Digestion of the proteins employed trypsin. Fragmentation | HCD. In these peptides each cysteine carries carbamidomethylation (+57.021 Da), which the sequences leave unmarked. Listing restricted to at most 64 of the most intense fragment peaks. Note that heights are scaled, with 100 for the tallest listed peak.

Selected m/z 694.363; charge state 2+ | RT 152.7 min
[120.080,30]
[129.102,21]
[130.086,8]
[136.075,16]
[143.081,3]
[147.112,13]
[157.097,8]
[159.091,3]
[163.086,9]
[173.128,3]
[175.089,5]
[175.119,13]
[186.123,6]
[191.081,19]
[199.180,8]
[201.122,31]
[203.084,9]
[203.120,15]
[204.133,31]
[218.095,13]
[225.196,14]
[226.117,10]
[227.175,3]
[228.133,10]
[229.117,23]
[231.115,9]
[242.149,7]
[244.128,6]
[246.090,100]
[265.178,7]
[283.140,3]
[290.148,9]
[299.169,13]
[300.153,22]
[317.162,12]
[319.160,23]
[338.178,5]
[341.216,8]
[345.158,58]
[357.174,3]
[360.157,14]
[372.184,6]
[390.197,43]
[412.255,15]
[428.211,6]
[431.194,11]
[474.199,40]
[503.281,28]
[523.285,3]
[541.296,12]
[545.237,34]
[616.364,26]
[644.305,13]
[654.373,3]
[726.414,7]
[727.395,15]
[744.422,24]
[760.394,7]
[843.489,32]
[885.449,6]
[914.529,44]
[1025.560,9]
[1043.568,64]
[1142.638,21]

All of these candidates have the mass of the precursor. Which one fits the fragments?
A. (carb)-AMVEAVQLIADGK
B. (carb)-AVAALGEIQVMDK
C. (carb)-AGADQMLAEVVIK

Best fit: A
b and y ions that find a matching peak: 17 for A, 1 for B and 1 for C.

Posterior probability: 99%
Ions assigned:
b2: 246.090
y10: 1043.568
b3: 345.158
y9: 914.529
y4: 390.197
b4: 474.199
b5: 545.237
y8: 843.489
y2: 204.133
int VE-CO: 201.122
y5: 503.281
y6: 616.364
y7: 744.422
int VE: 229.117
y3: 319.160
int VEA: 300.153
y1-H2O: 129.102
y11: 1142.638
y7-NH3: 727.395
int MV-CO: 203.120
int AVQL: 412.255
int MVE: 360.157
a2: 218.095
y1: 147.112
int AVQ: 299.169
b6: 644.305
a3: 317.162
int MVEA: 431.194
int VQ: 228.133
y10-H2O: 1025.560
int MV: 231.115
int LI-CO: 199.180
int VQL: 341.216
y1-NH3: 130.086
y7-H2O: 726.414
int QL: 242.149
y4-H2O: 372.184
int EAVQ: 428.211
y2-H2O: 186.123
b8: 885.449
int LI: 227.175
int IADG: 357.174